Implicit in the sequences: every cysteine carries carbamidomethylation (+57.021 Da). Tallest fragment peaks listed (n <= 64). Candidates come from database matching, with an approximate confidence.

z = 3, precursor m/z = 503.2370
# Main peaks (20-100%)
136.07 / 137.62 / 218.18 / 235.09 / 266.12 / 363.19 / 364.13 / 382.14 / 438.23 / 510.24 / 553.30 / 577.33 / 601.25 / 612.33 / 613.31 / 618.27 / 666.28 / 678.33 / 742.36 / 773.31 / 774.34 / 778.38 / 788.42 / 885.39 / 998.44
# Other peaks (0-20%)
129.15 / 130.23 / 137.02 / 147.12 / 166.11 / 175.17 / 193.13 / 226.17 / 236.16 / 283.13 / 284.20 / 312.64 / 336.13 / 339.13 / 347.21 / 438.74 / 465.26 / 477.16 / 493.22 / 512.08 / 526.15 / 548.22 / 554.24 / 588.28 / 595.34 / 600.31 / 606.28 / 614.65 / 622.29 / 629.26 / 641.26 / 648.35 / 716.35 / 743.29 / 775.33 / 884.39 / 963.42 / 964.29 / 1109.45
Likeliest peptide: FPHQPQGYDGYAK
Probability: 99%
Also possible: nothing close
Monoisotopic mass: 1506.6892 Da
Mass error: -0.0 ppm
Backbone bonds with an ion: 8 of 12
Protein: Tetratricopeptide TPR_2 (Tery_0626, Q118K6)
Observed mass: 1506.689 Da
Matched peaks: 136.07: immonium Y, 438.23: y4, 553.30: y5, 773.31: y7, 364.13: b3-H2O or y3-NH3, 363.19: y3-H2O, 774.34: y7 13C, 998.44: y9, 510.24: b4, 218.18: y2, 382.14: b3, 554.24: y5 13C, 147.12: y1, 884.39: y8-NH3, 1109.45: b10-H2O or y10-NH3, 493.22: b4-NH3, 716.35: y6

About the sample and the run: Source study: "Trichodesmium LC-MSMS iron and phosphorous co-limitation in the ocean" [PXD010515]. The sample was prepared from Trichodesmium erythraeum IMS101. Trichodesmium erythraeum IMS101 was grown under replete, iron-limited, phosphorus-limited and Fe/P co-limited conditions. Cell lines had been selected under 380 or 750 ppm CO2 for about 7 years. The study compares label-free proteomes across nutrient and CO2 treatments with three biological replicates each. Enzyme: trypsin. For these measurements the instrument was Orbitrap Fusion. Fragments were measured at unit resolution, so match them within 0.5 m/z.